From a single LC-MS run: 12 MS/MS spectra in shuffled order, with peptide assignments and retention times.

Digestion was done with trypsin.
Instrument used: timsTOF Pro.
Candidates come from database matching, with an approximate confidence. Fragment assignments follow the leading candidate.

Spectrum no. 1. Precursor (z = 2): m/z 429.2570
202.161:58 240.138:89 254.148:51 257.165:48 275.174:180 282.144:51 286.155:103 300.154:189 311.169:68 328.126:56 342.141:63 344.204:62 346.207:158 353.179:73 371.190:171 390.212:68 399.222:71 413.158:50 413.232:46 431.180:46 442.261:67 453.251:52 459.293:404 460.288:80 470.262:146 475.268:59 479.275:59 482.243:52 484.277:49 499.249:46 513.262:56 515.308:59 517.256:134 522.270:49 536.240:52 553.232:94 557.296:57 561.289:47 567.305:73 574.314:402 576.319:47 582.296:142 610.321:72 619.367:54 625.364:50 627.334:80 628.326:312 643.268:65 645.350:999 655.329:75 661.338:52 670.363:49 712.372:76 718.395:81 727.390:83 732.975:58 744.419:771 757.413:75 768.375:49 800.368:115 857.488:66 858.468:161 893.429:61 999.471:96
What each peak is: 275.17: y2 +QK; 346.21: y3 +A; 459.29: y4 +L; 574.31: y5 +D; 645.35: y6 +A; 744.42: y7 +V; 399.22: b4; 442.26: y4-NH3; 557.30: y5-NH3; 627.33: y6-H2O; 628.33: y6-NH3; 727.39: y7-NH3; 300.15: int(ADL); 371.19: int(ADLA)
Peptide: LVADLAQK (99%)
Eluted at 23.5 min

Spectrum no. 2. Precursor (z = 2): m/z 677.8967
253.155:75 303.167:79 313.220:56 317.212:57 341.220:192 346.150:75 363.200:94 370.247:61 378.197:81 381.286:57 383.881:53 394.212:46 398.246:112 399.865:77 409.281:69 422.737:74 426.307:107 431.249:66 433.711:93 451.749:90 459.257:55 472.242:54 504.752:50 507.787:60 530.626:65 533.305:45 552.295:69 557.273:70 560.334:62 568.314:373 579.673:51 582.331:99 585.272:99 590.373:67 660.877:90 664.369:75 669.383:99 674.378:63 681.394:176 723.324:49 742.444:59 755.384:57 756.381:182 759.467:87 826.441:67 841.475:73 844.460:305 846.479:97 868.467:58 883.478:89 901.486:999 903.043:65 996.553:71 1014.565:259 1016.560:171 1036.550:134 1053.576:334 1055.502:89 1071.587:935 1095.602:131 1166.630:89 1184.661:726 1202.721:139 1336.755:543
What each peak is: 317.21: y3 +GLK; 568.31: y5 +HN; 681.39: y6 +L; 844.46: y7 +Y; 422.74: y7++; 901.49: y8 +G; 1014.57: y9 +L; 507.79: y9++; 1071.59: y10 +G; 1184.66: y11 +I; 341.22: b4; 674.38: b7 +LGY; 1095.60: b11; 664.37: y6-NH3; 313.22: a4; 669.38: precursor-NH3++
Peptide: GLIGLGYLHNGLK (99%)
Eluted at 59.6 min

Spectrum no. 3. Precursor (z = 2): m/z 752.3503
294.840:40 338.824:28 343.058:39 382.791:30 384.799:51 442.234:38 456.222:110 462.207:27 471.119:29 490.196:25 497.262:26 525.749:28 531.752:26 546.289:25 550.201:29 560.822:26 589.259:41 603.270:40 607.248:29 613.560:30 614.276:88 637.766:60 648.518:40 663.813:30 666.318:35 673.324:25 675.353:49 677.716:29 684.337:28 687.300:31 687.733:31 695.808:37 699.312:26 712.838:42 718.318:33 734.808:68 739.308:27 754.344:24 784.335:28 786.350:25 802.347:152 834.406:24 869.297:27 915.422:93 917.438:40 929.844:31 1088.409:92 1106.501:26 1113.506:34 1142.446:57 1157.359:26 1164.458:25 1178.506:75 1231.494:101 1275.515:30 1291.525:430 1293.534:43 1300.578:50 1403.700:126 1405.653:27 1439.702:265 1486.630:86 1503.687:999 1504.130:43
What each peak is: 456.22: y4; 802.35: y7 +SVC[+57.0215]; 915.42: y8 +I; 1291.53: y11 +NDM[+15.9949]; 695.81: y12++ +V; 442.23: b4; 589.26: b5 +M[+15.9949]; 1300.58: b11; 784.34: y7-H2O; 637.77: y11-NH3++; 687.30: y12-NH3++; 684.34: b6-H2O; 1503.69: precursor; 490.20: int(NDM[+15.9949]I)
Peptide: LVNDM[+15.9949]ISVC[+57.0215]HDGK (99%)
Eluted at 24.2 min

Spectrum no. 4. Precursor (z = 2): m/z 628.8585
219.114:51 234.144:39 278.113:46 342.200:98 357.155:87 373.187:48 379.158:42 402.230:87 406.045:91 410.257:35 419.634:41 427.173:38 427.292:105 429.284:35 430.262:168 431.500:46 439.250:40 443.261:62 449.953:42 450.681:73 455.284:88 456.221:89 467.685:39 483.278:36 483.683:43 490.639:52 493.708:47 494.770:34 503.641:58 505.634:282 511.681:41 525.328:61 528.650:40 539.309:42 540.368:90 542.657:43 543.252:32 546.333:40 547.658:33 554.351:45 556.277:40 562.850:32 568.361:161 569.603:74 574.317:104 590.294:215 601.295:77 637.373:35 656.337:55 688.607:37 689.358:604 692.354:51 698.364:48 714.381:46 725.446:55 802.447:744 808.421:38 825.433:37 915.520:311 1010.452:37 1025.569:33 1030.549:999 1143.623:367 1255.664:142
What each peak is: 234.14: y2 +SK; 430.26: y4 +PV; 590.29: y5 +C[+57.0215]; 689.36: y6 +V; 802.45: y7 +L; 915.52: y8 +I; 1030.55: y9 +D; 1143.62: y10 +L; 342.20: b3 +LLD; 455.28: b4 +I; 568.36: b5 +L; 540.37: a5; 357.16: int(VC[+57.0215]P); 373.19: int(LVC[+57.0215]); 456.22: int(VC[+57.0215]PV)
Peptide: LLDILVC[+57.0215]PVSK (99%)
Eluted at 70.9 min

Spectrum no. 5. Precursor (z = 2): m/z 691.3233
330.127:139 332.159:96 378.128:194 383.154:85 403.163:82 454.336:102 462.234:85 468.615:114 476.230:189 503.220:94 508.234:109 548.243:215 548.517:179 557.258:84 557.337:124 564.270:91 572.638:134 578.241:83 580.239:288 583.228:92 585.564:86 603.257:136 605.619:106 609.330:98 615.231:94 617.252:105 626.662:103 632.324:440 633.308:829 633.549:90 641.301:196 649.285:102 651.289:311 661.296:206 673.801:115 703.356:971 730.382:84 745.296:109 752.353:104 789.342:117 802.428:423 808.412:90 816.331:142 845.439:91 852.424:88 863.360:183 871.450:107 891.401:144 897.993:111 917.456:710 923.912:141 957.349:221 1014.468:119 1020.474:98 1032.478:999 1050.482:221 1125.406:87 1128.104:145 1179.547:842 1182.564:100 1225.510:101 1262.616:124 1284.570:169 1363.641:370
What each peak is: 476.23: y4; 632.32: y6 +GV; 703.36: y7 +A; 802.43: y8 +V; 917.46: y9 +D; 1032.48: y10 +D; 1179.55: y11 +F; 1014.47: y10-H2O; 508.23: y10-NH3++; 332.16: b3-H2O; 789.34: b8-H2O; 330.13: int(DDV); 378.13: int(FDD)
Peptide: TTFDDVAGVEEAK (99%)
Eluted at 43.2 min

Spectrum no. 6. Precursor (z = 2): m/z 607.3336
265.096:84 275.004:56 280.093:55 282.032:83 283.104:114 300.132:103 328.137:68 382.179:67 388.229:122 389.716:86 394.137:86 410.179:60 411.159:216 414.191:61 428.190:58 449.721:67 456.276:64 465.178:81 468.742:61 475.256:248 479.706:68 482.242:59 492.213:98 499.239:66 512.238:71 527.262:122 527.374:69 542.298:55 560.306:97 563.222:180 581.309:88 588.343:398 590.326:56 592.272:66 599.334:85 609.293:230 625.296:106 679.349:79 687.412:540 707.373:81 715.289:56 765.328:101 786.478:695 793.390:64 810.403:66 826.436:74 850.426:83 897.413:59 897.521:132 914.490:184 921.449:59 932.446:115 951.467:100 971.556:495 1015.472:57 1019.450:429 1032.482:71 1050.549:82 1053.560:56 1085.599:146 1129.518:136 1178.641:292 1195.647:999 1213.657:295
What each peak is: 388.23: y4; 475.26: y5 +S; 588.34: y6 +L; 687.41: y7 +V; 786.48: y8 +V; 971.56: y10 +GQ; 1085.60: y11 +N; 300.13: b3 +QNG; 428.19: b4 +Q; 826.44: b8; 283.10: b3-NH3; 410.18: b4-H2O; 411.16: b4-NH3; 609.29: b6-NH3; 1213.66: precursor
Peptide: QNGQVVLSGVGR (99%)
Eluted at 29.4 min

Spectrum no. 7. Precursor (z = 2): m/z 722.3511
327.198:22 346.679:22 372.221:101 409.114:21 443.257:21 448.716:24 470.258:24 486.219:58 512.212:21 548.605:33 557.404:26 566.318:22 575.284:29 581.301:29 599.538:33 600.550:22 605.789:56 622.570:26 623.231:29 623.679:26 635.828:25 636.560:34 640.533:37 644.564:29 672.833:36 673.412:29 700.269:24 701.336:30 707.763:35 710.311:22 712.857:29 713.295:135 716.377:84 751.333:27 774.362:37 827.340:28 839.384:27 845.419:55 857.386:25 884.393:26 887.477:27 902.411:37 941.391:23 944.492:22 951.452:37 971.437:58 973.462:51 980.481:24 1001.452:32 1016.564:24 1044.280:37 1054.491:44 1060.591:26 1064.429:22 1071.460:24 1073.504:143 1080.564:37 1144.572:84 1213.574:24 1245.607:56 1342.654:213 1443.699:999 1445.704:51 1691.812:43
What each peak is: 372.22: y3 +PQK; 443.26: y4 +A; 716.38: y6 +C[+57.0215]L; 845.42: y7 +E; 1073.50: y9 +DL; 1144.57: y10 +A; 1245.61: y11 +T; 1342.65: y12 +P; 486.22: b5; 1001.45: b9; 581.30: b6-H2O; 1054.49: b10-H2O; 973.46: a9; 1443.70: precursor
Peptide: TPTADLEC[+57.0215]LAPQK (99%)
Eluted at 46.2 min

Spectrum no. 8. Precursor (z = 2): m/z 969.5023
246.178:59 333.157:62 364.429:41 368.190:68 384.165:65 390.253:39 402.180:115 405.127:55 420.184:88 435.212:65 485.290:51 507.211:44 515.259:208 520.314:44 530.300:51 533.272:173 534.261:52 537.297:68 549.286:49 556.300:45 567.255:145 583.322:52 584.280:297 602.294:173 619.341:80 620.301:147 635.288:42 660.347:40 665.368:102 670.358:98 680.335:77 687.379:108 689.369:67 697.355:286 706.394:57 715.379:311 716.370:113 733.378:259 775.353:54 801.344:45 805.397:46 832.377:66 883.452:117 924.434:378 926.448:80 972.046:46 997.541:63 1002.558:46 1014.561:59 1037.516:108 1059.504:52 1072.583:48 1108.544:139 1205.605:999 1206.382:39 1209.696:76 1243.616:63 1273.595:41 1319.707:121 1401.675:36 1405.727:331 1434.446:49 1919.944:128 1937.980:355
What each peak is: 246.18: y2 +VK; 537.30: y4 +YQ; 665.37: y5 +Q; 924.43: y8 +GSD; 1037.52: y9 +L; 1108.54: y10 +A; 1205.61: y11 +P; 1405.73: y13 +SL; 333.16: b3 +ANF; 420.18: b4 +S; 533.27: b5 +I; 620.30: b6 +S; 733.38: b7 +L; 1014.56: b10 +PAL; 1401.68: b14; 402.18: b4-H2O; 515.26: b5-H2O; 602.29: b6-H2O; 715.38: b7-H2O; 716.37: b7-NH3; 883.45: b9-H2O; 997.54: b10-NH3; 1937.98: precursor
Peptide: ANFSISLPALGSDQYQVK (99%)
Eluted at 80.0 min

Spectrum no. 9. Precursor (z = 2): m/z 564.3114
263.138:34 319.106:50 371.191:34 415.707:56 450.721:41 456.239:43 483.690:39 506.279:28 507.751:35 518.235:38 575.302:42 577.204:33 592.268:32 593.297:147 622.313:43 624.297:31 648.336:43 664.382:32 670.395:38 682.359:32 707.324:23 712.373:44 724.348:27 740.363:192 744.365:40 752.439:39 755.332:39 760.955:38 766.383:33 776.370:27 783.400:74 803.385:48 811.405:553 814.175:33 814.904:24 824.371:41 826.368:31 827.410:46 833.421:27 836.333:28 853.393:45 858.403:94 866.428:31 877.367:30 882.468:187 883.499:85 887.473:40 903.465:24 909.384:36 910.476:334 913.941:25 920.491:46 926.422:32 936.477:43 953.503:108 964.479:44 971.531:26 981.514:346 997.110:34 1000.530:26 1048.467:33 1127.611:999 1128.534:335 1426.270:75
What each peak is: 971.53: y9; 506.28: b4; 593.30: b5 +S; 740.36: b6 +F; 811.41: b7 +A; 910.48: b8 +V; 981.51: b9 +A; 953.50: y9-H2O; 575.30: b5-H2O; 964.48: b9-NH3; 712.37: a6; 1127.61: precursor
Peptide: RVYSSFAVAK (99%)
Eluted at 21.1 min

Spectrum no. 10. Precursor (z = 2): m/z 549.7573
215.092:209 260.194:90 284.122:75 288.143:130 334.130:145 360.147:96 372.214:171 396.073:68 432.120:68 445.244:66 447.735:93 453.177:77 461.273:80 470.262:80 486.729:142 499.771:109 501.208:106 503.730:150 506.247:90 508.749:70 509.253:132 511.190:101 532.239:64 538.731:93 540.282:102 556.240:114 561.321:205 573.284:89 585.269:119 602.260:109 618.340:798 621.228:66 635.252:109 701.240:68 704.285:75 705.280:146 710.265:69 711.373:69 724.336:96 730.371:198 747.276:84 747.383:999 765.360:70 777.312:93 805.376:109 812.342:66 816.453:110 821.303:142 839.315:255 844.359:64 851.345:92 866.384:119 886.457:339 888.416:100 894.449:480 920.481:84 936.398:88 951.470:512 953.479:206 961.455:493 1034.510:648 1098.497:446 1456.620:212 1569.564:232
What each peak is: 260.19: y2 +IK; 561.32: y5 +TAE; 618.34: y6 +G; 747.38: y7 +E; 894.45: y8 +F; 951.47: y9 +G; 839.32: b8; 372.21: y3-NH3; 621.23: b6-H2O; 821.30: b8-H2O; 1098.50: precursor
Peptide: M[+15.9949]GFEGTAEIK (99%)
Eluted at 28.3 min

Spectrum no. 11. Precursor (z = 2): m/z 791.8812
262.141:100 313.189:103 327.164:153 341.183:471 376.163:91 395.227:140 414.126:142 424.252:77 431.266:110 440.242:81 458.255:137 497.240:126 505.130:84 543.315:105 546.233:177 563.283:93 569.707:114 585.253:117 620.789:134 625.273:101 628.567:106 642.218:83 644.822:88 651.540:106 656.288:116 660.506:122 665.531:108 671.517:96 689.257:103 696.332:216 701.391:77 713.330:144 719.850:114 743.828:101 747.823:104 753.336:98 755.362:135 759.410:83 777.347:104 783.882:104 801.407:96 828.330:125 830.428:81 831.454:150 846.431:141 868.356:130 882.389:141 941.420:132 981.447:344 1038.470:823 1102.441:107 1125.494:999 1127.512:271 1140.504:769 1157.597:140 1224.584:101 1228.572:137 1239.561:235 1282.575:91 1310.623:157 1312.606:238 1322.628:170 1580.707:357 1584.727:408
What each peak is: 262.14: y2 +DK; 625.27: y5 +EYA; 696.33: y6 +A; 753.34: y7 +G; 868.36: y8 +D; 981.45: y9 +L; 1038.47: y10 +G; 1125.49: y11 +S; 1224.58: y12 +V; 458.26: b5; 830.43: b9; 341.18: b4-H2O; 440.24: b5-H2O
Peptide: ASISVSGLDGAEYADK (99%)
Eluted at 50.1 min

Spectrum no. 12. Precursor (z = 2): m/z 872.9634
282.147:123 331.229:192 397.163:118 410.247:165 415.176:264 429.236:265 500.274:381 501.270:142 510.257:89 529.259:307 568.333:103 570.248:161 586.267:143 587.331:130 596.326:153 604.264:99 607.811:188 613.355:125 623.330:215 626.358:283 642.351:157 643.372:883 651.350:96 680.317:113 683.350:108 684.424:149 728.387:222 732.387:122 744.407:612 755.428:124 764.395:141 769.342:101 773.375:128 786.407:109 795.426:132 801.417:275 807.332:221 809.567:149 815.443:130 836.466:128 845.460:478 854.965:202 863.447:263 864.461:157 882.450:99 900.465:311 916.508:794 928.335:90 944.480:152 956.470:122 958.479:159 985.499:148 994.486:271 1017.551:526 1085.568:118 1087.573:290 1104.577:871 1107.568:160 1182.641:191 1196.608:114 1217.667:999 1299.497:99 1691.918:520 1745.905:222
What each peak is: 331.23: y3 +IAK; 643.37: y6 +PSQ; 744.41: y7 +T; 845.46: y8 +T; 916.51: y9 +A; 1017.55: y10 +T; 1104.58: y11 +S; 1217.67: y12 +L; 415.18: b4; 728.39: b7 +ILS; 900.47: b9 +TA; 626.36: y6-NH3; 500.27: y10-H2O++; 1087.57: y11-NH3; 282.15: b3-H2O; 397.16: b4-H2O; 510.26: b5-H2O; 623.33: b6-H2O; 882.45: b9-H2O; 864.46: precursor-NH3++
Peptide: AIDDILSTATTPSQIAK (99%)
Eluted at 67.6 min